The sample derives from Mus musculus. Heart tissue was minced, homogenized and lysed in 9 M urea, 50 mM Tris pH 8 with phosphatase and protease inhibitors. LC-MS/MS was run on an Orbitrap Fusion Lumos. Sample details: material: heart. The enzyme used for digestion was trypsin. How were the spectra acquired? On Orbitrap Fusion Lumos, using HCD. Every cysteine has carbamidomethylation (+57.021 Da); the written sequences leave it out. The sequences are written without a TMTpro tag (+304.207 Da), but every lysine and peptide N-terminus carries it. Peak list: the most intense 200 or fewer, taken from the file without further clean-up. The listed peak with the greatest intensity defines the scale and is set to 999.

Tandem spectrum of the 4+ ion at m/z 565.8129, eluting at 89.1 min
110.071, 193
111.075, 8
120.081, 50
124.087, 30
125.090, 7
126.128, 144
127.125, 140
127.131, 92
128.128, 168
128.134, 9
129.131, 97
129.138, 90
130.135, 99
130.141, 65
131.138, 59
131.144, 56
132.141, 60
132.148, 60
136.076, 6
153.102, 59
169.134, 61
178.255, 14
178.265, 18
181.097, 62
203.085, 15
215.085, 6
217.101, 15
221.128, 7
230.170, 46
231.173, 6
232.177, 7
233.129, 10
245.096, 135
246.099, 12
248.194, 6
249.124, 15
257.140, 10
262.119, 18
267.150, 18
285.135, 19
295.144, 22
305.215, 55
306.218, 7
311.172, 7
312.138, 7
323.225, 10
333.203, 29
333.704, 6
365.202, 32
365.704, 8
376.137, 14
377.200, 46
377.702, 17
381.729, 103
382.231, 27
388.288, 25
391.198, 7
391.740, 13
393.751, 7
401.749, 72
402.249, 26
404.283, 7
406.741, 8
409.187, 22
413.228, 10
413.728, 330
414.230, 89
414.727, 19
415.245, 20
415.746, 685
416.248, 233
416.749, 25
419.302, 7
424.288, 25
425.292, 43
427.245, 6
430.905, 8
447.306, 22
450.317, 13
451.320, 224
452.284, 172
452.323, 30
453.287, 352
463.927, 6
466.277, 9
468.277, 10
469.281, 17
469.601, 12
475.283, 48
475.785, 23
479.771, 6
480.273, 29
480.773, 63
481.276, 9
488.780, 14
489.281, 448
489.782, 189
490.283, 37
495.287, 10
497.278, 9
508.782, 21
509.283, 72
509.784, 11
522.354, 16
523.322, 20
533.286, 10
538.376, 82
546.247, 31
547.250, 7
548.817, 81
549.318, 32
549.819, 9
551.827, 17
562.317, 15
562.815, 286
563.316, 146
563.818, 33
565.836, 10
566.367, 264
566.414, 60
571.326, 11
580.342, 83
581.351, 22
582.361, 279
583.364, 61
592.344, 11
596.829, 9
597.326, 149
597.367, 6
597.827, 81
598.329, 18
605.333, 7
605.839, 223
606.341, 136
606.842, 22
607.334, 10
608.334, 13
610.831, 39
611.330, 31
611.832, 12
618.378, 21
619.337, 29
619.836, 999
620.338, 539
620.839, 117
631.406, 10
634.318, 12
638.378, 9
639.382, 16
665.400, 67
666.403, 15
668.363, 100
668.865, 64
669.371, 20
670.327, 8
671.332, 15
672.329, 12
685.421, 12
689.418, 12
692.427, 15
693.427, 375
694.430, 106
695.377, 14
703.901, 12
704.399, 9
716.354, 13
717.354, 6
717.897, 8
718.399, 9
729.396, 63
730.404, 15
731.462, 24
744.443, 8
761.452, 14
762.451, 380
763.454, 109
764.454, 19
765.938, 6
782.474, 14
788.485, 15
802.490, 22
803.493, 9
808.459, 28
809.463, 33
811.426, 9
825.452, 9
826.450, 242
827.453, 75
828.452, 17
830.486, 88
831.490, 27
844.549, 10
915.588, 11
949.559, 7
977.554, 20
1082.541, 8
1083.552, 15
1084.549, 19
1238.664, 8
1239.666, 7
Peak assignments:
ion	m/z
y1 +K	451.320
y2 +M	582.361
y3 +M[+15.9949]	729.396
y3(2+)	365.202
y4 +P	826.450
y4(2+)	413.728
b1 +F	452.284
b2 +A	523.322
b3 +G	580.342
b4 +L	693.427
b5 +H	830.486
b5(2+)	415.746
b6 +F	977.554
b6(2+)	489.281
b7(2+) +F	562.815
b8 +N	1238.664
b8(2+)	619.836
b9(2+) +P	668.363
b10(2+) +V	717.897
y3-CH4SO	665.400
y3-CH4SO(2+)	333.203
y4-CH4SO	762.451
y4-CH4SO(2+)	381.729
b5-H2O(2+)	406.741
b6-H2O(2+)	480.273
b8-H2O(2+)	610.831
a1	424.288
a5	802.490
a6	949.559
int(PM[+15.9949]-CO)	217.101
int(PM[+15.9949])	245.096
int(HF-CO)	257.140
int(FN)	262.119
int(FF-CO)	267.150
int(HF)	285.135
int(FF)	295.144
int(NPV)	311.172
int(PM[+15.9949]M)	376.137
int(FFN)	409.187
int(HFFN)	546.247
Imm-H	110.071
Imm-F	120.081
intact tag	305.215
tag reporter	126.128
tag reporter	127.125
tag reporter	127.131
tag reporter	128.128
tag reporter	128.134
tag reporter	129.131
tag reporter	129.138
tag reporter	130.135
tag reporter	130.141
tag reporter	131.138
tag reporter	131.144
tag reporter	132.141
tag reporter	132.148
Imm-H+i	111.075
int(PM[+15.9949])+i	246.099
intact tag+i	306.218
y3-CH4SO(2+)+i	333.704
y3(2+)+i	365.704
y4-CH4SO(2+)+i	382.231
y4(2+)+i	414.230
y4(2+)+2i	414.727
b5(2+)+i	416.248
b5(2+)+2i	416.749
y1+i	452.323
b6(2+)+i	489.782
b6(2+)+2i	490.283
int(HFFN)+i	547.250
b7(2+)+i	563.316
b7(2+)+2i	563.818
y2+i	583.364
b8-H2O(2+)+i	611.330
b8-H2O(2+)+2i	611.832
b8(2+)+i	620.338
b8(2+)+2i	620.839
y3-CH4SO+i	666.403
b9(2+)+i	668.865
b9(2+)+2i	669.371
b4+i	694.430
b10(2+)+i	718.399
y3+i	730.404
y4-CH4SO+i	763.454
y4-CH4SO+2i	764.454
a5+i	803.493
y4+i	827.453
y4+2i	828.452
b5+i	831.490
b8+i	1239.666
Proposed sequence: FAGLHFFNPVPM[+15.9949]MK - confident
Mods: oxidation on M12
Chemical formula: C95[13C]14H164N20[15N]4O23S2
Theoretical neutral mass: 2259.2194 Da
Error: +1.4 ppm
Cleavages seen: 13 of 13
Observed mass: 2259.222 Da